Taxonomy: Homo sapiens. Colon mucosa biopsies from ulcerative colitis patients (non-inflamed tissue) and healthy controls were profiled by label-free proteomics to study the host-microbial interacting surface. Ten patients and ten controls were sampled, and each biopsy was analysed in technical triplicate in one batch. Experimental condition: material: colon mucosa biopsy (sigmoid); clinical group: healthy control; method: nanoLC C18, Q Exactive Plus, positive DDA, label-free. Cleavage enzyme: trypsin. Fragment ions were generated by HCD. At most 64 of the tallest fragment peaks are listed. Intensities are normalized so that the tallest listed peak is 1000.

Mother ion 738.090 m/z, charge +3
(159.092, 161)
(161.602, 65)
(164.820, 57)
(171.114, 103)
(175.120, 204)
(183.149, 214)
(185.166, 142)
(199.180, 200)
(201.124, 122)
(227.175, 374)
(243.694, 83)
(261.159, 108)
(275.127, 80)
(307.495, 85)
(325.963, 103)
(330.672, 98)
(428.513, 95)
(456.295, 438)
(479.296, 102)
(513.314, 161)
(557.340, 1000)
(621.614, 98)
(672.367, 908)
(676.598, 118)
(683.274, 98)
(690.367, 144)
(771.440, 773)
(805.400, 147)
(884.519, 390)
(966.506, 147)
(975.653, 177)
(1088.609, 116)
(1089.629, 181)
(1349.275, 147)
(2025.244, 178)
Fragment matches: 557.340: y5; 672.367: y6; 771.440: y7; 456.295: y4; 884.519: y8; 227.175: b2; 175.120: y1; 199.180: a2; 1088.609: y10; 261.159: int(FL)
Call: LLVGPTTLAQEGFLVDTPLAR via the M+1 peak
Posterior probability: 0.90
Competing matches: nothing close
Matched intensity: 59%
Backbone bonds with an ion: 8 of 20
Species: Homo sapiens